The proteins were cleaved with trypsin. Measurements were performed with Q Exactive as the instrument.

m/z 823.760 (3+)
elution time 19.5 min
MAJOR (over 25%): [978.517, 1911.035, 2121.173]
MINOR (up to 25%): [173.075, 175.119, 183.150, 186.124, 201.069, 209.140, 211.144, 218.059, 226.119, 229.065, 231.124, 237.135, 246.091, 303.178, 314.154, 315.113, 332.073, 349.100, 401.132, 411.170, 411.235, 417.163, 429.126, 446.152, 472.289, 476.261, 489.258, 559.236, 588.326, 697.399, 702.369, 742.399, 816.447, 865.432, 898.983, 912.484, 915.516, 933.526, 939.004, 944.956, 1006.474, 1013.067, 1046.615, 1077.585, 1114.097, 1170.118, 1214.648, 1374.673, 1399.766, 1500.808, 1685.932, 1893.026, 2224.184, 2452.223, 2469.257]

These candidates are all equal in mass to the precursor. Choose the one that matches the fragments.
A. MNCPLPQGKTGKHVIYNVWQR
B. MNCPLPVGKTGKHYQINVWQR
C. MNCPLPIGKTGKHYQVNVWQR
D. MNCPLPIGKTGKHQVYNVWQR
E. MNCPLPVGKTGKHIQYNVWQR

The answer is A. A count of matched b and y ions gives 19 for A, 12 for B, 12 for C, 13 for D and 13 for E.

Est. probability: 0.99
Peak identities:
int. CP-CO: 173.075
y1: 175.119
int. PL-CO: 183.150
int. GK: 186.124
int. CP: 201.069
int. HV-CO: 209.140
int. PL: 211.144
int. NC: 218.059
int. PQ: 226.119
b2-NH3: 229.065
int. HV: 237.135
b2: 246.091
y2: 303.178
int. CPL: 314.154
int. NCP: 315.113
b3-NH3: 332.073
b3: 349.100
int. PQGK: 411.235
b4-NH3: 429.126
b4: 446.152
y3: 489.258
b5: 559.236
y4: 588.326
y5: 702.369
y12-NH3++: 742.399
y6: 865.432
y15-NH3++: 898.983
y7: 978.517
y8: 1077.585
y9: 1214.648
b13-H2O: 1374.673
y11: 1399.766
y12: 1500.808
y14: 1685.932
y16-H2O: 1893.026
y16: 1911.035
y18: 2121.173
y19: 2224.184
p: 2469.257